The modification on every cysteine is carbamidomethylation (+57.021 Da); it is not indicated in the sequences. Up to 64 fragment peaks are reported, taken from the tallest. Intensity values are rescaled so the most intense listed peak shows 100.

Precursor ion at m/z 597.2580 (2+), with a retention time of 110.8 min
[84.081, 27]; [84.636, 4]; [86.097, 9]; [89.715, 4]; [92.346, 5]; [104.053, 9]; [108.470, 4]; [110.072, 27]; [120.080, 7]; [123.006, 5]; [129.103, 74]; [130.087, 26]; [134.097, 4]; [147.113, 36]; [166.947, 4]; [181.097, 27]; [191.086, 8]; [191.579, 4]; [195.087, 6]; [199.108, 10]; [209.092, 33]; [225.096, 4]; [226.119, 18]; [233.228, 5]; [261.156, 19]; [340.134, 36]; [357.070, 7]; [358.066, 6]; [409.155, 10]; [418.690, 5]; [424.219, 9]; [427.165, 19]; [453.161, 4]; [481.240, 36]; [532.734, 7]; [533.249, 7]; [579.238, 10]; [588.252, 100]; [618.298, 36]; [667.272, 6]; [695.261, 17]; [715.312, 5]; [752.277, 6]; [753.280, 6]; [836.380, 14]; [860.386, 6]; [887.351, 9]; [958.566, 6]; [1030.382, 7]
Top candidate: EPMSMHGYNK (prob. 99%)
Modified residues: none | Monoisotopic mass: 1192.5005 Da | Precursor error: +0.8 ppm | Protein: Transcription elongation factor GreA (greA, P64275) | Location: 4-13 | Observed mass: 1192.501 Da
Explained peaks: K-NH3 immonium at 84.081 | M immonium at 104.053 | H immonium at 110.072 | y(1)-H2O at 129.103 | y(1)-NH3 at 130.087 | y(1) at 147.113 | internal HG at 195.087 | a(2) at 199.108 | b(2)-H2O at 209.092 | y(2) at 261.156 | b(3)-H2O at 340.134 | y(7)++ at 418.690 | y(3) at 424.219 | b(4)-H2O at 427.165 | y(4) at 481.240 | y(9)++ at 532.734 | p-H2O++ at 588.252 | y(5) at 618.298 | b(6)-H2O at 695.261 | b(7)-H2O at 752.277 | y(7) at 836.380 | b(9)-NH3 at 1030.382

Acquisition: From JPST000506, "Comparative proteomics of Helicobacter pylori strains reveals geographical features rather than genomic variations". Experimental condition: organism: Helicobacter pylori. For digestion, trypsin was used.